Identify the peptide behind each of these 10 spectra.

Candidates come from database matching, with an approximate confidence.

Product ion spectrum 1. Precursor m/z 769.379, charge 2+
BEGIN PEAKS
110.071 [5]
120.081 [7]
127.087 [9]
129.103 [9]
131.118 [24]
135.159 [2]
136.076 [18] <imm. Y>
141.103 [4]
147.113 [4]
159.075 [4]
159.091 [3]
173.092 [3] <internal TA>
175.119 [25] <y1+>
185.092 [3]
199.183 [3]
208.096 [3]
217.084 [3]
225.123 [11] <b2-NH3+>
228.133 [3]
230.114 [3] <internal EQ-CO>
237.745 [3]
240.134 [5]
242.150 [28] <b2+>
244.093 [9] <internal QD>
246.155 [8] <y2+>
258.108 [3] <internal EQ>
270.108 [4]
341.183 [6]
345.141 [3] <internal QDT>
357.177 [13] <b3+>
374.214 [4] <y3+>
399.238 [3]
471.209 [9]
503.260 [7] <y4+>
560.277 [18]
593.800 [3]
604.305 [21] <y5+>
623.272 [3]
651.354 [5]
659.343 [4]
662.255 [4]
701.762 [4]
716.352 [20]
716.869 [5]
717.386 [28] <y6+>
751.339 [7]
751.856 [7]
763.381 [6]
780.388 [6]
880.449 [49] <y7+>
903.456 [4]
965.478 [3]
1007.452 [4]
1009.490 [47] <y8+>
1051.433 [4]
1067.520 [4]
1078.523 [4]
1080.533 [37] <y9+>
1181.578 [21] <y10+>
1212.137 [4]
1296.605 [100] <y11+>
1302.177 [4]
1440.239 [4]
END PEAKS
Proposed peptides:
1. LQDTAEYLTEQAR (99%)
Molecular formula: C65H104N18O25
Measured neutral mass: 1536.743 Da

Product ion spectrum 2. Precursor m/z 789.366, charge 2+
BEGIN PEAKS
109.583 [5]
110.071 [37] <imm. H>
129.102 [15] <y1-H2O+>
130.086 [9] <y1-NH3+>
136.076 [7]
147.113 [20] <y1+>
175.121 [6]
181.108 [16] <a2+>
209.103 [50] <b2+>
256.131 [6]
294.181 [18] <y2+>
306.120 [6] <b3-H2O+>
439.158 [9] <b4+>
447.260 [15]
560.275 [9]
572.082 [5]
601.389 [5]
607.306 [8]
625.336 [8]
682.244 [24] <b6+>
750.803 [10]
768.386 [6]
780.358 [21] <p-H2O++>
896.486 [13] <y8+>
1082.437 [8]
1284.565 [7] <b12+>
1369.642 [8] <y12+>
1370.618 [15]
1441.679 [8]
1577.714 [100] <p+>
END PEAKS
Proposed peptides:
1. HADDNEPFSSLAFK (90%)
Molecular formula: C70H100N18O24
Measured neutral mass: 1576.717 Da

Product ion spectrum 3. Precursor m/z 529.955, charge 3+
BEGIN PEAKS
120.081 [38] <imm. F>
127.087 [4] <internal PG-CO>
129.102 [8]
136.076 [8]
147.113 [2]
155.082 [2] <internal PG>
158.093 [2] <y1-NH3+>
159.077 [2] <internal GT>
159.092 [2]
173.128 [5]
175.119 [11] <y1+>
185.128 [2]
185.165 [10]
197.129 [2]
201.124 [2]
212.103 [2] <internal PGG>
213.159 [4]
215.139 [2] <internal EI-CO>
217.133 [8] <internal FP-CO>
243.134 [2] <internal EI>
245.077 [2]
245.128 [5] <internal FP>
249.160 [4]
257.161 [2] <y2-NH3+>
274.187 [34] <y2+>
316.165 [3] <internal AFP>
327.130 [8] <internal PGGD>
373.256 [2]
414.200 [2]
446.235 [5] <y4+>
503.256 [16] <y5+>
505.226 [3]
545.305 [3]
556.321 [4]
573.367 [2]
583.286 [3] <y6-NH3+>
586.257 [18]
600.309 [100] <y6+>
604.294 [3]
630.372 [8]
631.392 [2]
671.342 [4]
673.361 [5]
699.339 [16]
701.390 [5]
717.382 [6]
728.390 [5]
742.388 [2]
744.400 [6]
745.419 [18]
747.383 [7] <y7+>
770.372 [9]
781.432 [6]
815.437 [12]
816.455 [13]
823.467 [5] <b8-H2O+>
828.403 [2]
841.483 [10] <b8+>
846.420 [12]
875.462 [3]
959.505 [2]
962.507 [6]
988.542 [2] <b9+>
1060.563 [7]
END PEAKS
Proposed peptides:
1. IKQEIGTAFPGGDVR (90%)
Molecular formula: C70H114N20O22
Measured neutral mass: 1586.843 Da

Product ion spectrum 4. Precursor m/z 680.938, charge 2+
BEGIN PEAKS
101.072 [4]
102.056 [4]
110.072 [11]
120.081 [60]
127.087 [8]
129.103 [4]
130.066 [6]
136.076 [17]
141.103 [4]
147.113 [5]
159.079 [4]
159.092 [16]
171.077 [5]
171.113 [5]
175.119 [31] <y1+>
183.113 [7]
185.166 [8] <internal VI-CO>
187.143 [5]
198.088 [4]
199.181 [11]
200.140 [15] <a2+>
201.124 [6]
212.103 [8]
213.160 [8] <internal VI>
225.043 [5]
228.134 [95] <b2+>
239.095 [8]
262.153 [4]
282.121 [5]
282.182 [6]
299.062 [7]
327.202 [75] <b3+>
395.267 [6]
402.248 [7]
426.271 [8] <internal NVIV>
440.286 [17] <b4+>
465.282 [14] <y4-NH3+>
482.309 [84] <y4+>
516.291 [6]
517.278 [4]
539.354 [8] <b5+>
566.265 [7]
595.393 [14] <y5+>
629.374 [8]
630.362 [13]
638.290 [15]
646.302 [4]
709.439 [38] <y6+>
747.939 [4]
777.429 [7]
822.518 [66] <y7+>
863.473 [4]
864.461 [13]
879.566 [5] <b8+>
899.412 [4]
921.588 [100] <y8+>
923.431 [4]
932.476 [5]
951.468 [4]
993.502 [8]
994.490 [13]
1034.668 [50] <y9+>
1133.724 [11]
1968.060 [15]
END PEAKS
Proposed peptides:
1. LNVIVLNLPPLR (99%)
Molecular formula: C64H113N17O15
Measured neutral mass: 1359.861 Da

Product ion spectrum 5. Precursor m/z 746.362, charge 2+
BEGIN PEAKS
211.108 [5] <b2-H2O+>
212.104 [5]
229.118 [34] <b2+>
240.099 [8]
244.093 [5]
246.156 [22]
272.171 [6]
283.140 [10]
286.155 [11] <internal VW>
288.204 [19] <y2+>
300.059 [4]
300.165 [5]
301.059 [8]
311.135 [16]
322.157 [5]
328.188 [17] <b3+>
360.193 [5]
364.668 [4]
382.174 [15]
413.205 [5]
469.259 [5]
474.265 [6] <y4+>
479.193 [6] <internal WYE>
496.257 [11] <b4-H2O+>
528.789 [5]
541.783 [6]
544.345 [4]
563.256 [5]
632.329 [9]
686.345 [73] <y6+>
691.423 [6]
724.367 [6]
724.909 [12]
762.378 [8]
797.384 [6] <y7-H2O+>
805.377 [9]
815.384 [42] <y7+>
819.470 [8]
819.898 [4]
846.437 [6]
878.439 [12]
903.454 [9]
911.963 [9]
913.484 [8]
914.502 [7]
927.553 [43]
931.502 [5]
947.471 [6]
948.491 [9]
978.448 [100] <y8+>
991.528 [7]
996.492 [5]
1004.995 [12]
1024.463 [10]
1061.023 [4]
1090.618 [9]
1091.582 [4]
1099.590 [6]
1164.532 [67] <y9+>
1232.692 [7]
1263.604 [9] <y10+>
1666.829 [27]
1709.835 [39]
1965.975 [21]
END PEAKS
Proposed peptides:
1. EVVWYEPDADLR (99%)
Molecular formula: C68H98N16O22
Measured neutral mass: 1490.709 Da

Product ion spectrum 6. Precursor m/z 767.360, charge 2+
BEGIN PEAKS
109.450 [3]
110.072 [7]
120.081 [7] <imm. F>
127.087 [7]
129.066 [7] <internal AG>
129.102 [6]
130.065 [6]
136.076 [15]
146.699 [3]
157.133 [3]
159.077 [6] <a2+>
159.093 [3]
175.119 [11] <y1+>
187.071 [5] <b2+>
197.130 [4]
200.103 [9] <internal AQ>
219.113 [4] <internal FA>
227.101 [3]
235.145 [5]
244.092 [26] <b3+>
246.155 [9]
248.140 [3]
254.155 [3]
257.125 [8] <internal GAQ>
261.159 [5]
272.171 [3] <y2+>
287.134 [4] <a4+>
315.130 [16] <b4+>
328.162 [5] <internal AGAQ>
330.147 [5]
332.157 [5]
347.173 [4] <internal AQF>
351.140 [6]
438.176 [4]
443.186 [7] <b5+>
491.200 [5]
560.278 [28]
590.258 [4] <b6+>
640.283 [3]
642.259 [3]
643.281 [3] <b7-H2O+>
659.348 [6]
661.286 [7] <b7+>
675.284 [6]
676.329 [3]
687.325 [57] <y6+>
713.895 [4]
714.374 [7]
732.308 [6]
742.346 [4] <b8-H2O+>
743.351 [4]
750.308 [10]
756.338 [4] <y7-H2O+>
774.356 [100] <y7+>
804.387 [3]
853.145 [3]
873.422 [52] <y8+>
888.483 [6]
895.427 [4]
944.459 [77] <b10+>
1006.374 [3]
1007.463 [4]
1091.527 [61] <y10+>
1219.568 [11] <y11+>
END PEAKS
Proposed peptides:
1. DAGAQFAVSPGC[Carbamidomethyl]TPR (99%)
Molecular formula: C64H100N20O22S
Measured neutral mass: 1532.705 Da

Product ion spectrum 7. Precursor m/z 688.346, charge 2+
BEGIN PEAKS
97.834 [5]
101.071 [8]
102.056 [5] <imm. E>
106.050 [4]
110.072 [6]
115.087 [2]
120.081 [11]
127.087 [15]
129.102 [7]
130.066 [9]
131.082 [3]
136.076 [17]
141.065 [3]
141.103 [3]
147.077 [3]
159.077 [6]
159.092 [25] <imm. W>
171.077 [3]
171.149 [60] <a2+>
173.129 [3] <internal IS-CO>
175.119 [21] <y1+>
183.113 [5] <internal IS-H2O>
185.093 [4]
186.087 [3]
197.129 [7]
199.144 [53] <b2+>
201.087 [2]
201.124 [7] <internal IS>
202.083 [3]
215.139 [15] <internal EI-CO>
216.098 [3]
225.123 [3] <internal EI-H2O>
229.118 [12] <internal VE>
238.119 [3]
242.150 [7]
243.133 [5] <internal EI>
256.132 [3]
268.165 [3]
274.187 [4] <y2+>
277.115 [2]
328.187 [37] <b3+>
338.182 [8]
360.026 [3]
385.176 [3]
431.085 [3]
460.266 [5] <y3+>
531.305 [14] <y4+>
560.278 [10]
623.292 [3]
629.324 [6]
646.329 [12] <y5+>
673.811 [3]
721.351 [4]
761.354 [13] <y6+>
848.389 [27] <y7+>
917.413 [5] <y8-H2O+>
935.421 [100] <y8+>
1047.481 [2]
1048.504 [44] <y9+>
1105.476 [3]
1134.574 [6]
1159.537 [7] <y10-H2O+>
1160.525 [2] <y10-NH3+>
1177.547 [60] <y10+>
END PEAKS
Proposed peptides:
1. VVEISSDDAWVR (99%)
Molecular formula: C60H94N16O21
Measured neutral mass: 1374.677 Da

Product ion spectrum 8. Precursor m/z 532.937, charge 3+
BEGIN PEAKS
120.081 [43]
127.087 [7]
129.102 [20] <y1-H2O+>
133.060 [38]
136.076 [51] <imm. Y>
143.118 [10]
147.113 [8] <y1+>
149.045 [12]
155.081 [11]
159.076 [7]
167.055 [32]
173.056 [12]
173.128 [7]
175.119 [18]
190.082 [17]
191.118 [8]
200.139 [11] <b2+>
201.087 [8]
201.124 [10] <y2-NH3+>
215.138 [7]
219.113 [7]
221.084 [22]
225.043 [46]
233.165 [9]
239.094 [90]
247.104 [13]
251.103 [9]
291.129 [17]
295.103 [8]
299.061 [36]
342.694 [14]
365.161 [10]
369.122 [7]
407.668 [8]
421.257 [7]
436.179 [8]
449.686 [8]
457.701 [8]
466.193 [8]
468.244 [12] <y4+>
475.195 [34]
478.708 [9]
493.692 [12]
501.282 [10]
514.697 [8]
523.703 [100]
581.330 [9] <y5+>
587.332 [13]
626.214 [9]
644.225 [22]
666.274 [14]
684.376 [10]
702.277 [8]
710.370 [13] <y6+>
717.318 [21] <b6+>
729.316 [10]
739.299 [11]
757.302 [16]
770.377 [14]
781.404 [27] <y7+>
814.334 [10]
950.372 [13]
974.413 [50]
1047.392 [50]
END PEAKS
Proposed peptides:
1. AKVEC[Carbamidomethyl]EVAEISYAK (90%)
Molecular formula: C69H113N17O24S
Measured neutral mass: 1595.789 Da

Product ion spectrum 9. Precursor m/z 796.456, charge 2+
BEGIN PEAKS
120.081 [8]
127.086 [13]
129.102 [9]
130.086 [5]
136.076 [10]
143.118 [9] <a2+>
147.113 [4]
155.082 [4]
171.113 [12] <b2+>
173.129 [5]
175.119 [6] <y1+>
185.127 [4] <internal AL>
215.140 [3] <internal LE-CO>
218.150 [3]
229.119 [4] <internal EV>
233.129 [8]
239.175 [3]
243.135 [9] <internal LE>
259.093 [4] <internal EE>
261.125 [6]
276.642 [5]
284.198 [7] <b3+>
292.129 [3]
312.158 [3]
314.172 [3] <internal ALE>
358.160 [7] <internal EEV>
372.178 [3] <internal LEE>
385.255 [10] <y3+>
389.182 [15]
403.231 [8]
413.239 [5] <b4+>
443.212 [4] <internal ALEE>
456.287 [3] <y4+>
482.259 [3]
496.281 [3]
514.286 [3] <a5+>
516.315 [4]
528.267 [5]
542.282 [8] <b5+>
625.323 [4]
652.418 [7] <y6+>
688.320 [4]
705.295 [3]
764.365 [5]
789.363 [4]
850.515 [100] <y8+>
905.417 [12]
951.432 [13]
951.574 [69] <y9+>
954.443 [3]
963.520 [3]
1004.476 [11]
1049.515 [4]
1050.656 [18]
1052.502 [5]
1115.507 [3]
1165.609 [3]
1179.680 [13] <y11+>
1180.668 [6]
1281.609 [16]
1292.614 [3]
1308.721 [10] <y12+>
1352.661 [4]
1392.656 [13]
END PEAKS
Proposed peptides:
1. VALEEVTPTPVAPIR (99%)
Molecular formula: C72H122N18O22
Measured neutral mass: 1590.897 Da

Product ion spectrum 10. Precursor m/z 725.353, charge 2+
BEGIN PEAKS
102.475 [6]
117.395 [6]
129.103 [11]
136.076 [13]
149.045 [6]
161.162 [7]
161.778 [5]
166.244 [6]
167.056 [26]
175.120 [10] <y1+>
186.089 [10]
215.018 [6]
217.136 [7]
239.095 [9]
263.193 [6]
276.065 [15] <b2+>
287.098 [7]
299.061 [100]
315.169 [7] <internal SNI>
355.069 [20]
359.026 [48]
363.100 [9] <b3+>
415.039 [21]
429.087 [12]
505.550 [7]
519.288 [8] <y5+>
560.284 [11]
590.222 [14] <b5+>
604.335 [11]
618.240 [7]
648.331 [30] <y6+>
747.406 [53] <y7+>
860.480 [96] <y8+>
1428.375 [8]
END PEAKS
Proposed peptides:
1. C[Carbamidomethyl]DSNILVETATAR (99%)
Molecular formula: C58H100N18O23S
Measured neutral mass: 1448.691 Da

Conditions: Source species: Pseudomonas aeruginosa BWHPSA046. Proteolytic enzyme: trypsin. The experiment used Q Exactive Plus as its mass spectrometer. Peaks come from MaxQuant's processed lists, in which most multiply charged fragments are given as 1+.